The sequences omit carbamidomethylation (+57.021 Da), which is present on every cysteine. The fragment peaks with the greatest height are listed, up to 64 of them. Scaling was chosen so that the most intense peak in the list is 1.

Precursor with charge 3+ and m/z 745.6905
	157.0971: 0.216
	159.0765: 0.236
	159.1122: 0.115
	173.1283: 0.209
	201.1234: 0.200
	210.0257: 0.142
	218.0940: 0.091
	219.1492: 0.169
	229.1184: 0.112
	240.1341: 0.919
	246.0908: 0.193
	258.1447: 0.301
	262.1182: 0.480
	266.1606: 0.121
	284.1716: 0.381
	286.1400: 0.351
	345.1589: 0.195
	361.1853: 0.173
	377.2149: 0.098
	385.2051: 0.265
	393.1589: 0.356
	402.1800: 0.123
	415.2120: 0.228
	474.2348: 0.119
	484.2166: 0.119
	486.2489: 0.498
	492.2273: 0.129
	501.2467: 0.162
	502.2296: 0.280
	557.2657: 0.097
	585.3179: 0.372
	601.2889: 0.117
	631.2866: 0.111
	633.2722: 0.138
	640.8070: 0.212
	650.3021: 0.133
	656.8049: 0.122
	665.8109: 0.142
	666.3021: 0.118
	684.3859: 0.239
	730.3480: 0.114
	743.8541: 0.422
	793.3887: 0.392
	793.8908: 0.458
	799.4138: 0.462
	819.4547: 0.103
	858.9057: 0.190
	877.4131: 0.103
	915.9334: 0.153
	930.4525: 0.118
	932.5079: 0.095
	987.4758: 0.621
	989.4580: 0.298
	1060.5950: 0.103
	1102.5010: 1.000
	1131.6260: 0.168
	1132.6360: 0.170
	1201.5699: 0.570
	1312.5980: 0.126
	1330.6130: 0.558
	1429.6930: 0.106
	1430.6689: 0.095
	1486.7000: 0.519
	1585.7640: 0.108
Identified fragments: y(2) = 284.1716, y(3) = 415.2120, y(4) = 486.2489, y(5) = 585.3179, y(6) = 684.3859, y(7) = 799.4138, y(8) = 930.4525, y(9) = 987.4758, y(10) = 1102.5010, y(11) = 1201.5699, y(11)(2+) = 601.2889, y(12) = 1330.6130, y(12)(2+) = 665.8109, y(13) = 1429.6930, y(14) = 1486.7000, y(14)(2+) = 743.8541, y(15) = 1585.7640, y(15)(2+) = 793.3887, y(16)(2+) = 858.9057, y(17)(2+) = 915.9334, y(18)(2+) = 989.4580, b(2) = 159.0765, b(3) = 258.1447, b(6) = 650.3021, y(2)-H2O = 266.1606, y(12)-H2O = 1312.5980, y(12)-H2O(2+) = 656.8049, b(3)-H2O = 240.1341, b(5)-H2O = 501.2467, b(5)-NH3 = 502.2296, b(6)-NH3 = 633.2722, internal-VG = 157.0971, internal-VE-CO = 201.1234, internal-NM-CO = 218.0940, internal-VE = 229.1184, internal-NM = 246.0908, internal-FN = 262.1182, internal-GVE = 286.1400, internal-NMV = 345.1589, internal-VFN = 361.1853, internal-VGVE = 385.2051, internal-FNM = 393.1589, internal-NMVG = 402.1800, internal-VFNM = 492.2273, y(15)(2+)+i = 793.8908
Proposed sequence: ASVFNMVGVEVDGMDVVAMHK
Confidence in the match: confident
Mods: none
Chemical formula: C96H155N25O30S3
Precursor mass error: -1.7 ppm
Matched intensity: 84%
Backbone bonds with an ion: 18 of 20
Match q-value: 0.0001
Organism: Synechocystis sp.
Neutral mass: 2234.050 Da
Residues the ladder does not order: A1-S2, H20-K21

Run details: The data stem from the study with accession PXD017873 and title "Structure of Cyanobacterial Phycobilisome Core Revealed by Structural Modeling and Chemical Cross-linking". Sample from Synechocystis sp. PCC 6803 substr. GT-S. Sample details: treatment: BS3 chemical cross-linking. The peptides result from digestion with trypsin. What were the spectra measured on? Q Exactive HF.